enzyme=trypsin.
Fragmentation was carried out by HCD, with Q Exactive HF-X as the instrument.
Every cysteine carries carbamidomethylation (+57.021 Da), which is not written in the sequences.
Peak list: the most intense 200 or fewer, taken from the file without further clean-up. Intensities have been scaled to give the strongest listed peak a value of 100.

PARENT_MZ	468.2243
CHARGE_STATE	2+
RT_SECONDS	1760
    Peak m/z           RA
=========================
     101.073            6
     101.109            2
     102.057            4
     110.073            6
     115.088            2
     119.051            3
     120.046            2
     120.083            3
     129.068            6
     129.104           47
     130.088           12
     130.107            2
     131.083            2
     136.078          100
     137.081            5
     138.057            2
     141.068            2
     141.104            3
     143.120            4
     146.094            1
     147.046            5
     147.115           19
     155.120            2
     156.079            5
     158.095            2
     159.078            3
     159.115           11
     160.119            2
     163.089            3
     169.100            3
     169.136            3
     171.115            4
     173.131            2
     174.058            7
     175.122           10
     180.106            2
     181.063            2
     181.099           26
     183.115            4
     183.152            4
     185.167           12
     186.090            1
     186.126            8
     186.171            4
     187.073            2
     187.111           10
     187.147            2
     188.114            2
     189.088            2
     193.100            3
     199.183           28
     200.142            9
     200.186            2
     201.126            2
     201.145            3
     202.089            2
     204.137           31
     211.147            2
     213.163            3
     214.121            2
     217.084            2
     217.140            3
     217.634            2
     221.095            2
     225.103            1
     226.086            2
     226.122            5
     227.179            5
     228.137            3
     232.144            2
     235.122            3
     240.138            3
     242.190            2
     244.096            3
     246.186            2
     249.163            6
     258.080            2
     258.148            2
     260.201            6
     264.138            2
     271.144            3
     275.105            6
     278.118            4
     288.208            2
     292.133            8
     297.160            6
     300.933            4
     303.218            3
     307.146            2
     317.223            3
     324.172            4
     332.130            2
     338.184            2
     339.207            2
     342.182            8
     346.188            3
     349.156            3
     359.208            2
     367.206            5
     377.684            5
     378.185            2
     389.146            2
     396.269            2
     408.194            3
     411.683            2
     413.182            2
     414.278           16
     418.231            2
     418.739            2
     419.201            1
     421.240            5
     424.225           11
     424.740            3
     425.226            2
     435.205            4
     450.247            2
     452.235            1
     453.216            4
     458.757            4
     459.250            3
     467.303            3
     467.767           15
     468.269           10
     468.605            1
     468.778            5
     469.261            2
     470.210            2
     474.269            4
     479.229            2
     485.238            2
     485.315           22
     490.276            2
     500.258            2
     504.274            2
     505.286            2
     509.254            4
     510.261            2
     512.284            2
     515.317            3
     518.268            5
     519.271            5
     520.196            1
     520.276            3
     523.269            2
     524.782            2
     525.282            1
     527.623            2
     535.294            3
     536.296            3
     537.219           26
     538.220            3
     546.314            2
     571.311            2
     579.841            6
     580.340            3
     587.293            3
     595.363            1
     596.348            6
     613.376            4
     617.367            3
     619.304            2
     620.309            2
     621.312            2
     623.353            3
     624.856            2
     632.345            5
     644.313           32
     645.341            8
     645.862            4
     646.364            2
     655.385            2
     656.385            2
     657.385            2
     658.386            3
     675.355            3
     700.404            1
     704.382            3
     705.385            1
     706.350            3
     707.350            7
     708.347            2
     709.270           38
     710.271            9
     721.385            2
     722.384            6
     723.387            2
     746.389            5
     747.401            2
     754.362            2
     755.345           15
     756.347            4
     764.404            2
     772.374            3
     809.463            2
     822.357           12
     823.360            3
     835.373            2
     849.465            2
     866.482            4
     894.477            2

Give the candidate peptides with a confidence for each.
YQGYGYGK (secure)

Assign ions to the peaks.
imm(Q)	101.07
imm(K)	101.11
y1-H2O	129.10
y1-NH3	130.09
y1-H2O isotope	130.11
imm(Y)	136.08
imm(Y) isotope	137.08
y1	147.12
y2-H2O	186.13
y2-NH3	187.11
y2-NH3 isotope	188.11
y2	204.14
a2	264.14
b2-NH3	275.11
GYG internal	278.12
b2	292.13
b3-NH3	332.13
b3	349.16
y3	367.21
y4	424.23
y4 isotope	425.23
y5	587.29
y6	644.31
y7-NH3	755.35
y7-NH3 isotope	756.35
y7	772.37

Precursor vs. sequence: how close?
Since the calculated m/z is 468.2165, the error works out to +16.6 ppm.